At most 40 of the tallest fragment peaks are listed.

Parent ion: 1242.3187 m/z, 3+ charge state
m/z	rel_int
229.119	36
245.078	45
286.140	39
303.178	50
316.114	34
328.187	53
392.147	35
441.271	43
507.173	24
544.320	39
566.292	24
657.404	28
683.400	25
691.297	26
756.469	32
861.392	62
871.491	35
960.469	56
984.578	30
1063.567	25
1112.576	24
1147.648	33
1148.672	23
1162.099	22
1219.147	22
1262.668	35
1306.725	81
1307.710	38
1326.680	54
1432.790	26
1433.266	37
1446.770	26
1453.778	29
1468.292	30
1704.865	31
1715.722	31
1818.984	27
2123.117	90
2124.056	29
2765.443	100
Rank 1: VADEFDLAVISEIVTPAHIEEALDYIDVIQIGAR
Estimated confidence: almost certain
Other possibilities: none found
Molecular formula: C168H266N40O55
Monoisotopic mass: 3723.9247 Da
Backbone bonds with an ion: 18 of 33
Precursor neutral mass: 3723.934 Da
Peak annotations: 229.119 (int(DL)), 245.078 (int(DE)), 286.140 (b3), 303.178 (y3), 316.114 (int(ADE)), 328.187 (int(IDV)), 441.271 (int(IDVI)), 507.173 (int(DEFD)), 544.320 (y5), 657.404 (y6), 756.469 (y7), 861.392 (b8), 871.491 (y8), 960.469 (b9), 984.578 (y9), 1112.576 (y20²⁺), 1147.648 (y10), 1162.099 (y21²⁺), 1262.668 (y11), 1326.680 (y24²⁺), 1432.790 (y26²⁺), 1446.770 (y13), 1468.292 (y27²⁺), 1704.865 (y15), 2123.117 (y19), 2765.443 (y25)

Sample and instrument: The sample is from Bacillus subtilis subsp. subtilis str. 168. For digestion, trypsin was used. Instrument used: Q Exactive.